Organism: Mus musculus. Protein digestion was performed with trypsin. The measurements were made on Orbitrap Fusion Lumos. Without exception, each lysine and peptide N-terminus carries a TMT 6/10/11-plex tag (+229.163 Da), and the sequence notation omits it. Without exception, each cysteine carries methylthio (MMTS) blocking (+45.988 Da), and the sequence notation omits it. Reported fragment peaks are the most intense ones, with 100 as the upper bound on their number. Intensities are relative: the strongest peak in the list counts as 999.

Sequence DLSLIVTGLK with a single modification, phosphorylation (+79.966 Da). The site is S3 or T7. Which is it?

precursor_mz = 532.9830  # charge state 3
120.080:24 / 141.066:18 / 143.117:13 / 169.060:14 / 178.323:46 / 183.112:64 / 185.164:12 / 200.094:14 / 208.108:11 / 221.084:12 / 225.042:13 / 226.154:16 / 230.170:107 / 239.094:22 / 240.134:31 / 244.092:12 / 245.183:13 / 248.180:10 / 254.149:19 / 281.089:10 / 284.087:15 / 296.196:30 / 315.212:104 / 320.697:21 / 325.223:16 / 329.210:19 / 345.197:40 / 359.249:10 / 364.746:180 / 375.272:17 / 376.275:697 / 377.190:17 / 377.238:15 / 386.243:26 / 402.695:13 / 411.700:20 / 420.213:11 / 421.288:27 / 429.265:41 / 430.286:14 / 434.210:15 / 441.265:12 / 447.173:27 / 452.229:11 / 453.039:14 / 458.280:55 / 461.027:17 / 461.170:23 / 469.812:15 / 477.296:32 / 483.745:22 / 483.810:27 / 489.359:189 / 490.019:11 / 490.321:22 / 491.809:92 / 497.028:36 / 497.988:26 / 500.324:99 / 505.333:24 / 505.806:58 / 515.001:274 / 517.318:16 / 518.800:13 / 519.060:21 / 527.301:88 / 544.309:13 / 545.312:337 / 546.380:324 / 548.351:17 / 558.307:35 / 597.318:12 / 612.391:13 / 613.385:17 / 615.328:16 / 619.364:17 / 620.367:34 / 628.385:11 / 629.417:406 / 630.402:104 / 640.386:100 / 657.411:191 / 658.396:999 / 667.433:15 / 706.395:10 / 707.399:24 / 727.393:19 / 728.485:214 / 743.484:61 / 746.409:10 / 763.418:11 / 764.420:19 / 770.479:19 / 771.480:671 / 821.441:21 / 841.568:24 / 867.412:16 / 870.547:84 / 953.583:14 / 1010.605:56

So it is T7: DLSLIVT(ph)GLK. A fit to b3 at 545.312, b4 at 658.396 and b5 at 771.480 is obtained with T7 and not with S3.

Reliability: 99%
Interpreted peaks:
y1: 376.28
y2: 489.36
y2^2: 245.18
y3: 546.38
y4: 727.39
b1: 345.20
b2: 458.28
b3: 545.31
b4: 658.40
b5: 771.48
b6: 870.55
y1-NH3: 359.25
y4-H3PO4: 629.42
y4-H3PO4^2: 315.21
y5-H3PO4: 728.49
y5-H3PO4^2: 364.75
y6-H3PO4: 841.57
y6-H3PO4^2: 421.29
b4-H2O: 640.39
b7-H3PO4: 953.58
b8-H3PO4: 1010.61
a2: 430.29
a3: 517.32
a4: 630.40
a5: 743.48
precursor-H3PO4^3: 500.32
internal VT(ph): 281.09
whole tag: 230.17